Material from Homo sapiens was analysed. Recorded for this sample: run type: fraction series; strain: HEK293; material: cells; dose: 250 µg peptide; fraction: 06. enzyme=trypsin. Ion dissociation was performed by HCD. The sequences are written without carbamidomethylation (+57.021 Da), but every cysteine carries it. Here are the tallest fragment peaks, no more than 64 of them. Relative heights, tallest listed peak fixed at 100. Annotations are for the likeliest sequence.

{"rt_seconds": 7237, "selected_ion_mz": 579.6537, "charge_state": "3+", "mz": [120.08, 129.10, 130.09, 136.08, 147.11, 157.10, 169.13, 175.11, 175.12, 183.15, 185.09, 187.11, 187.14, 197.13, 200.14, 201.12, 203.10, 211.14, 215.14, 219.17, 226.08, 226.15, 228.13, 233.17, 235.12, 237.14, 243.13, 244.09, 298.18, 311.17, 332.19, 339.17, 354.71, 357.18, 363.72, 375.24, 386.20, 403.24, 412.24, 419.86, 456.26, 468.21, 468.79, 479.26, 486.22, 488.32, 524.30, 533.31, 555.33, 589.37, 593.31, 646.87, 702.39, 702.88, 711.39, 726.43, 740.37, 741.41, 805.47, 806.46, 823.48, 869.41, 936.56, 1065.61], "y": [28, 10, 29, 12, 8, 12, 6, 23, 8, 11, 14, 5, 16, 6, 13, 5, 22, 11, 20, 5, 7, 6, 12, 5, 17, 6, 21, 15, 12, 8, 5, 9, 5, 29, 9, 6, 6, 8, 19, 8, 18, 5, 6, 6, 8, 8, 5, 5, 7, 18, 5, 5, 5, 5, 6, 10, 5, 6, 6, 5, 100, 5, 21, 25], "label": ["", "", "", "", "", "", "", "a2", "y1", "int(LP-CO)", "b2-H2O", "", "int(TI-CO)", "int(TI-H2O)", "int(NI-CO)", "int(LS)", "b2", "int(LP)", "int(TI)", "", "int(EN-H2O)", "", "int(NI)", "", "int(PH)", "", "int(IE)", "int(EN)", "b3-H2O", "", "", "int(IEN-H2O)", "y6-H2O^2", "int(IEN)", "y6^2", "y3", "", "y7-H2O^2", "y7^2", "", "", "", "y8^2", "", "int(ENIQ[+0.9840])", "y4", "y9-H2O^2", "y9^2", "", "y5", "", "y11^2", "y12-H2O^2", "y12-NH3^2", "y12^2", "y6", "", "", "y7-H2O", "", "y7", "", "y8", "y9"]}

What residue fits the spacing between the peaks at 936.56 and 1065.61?
The two peaks differ by 129.05; this matches glutamine (Q) with deamidation, residue mass 129.04.

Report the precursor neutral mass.
1735.939 Da. Working: subtract the proton mass 1.00728 from the m/z, then multiply by 3.

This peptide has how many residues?
Length: 15 residues.

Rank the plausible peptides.
TTIENIQ[+0.9840]LPHTLLSR [almost certain, 98%]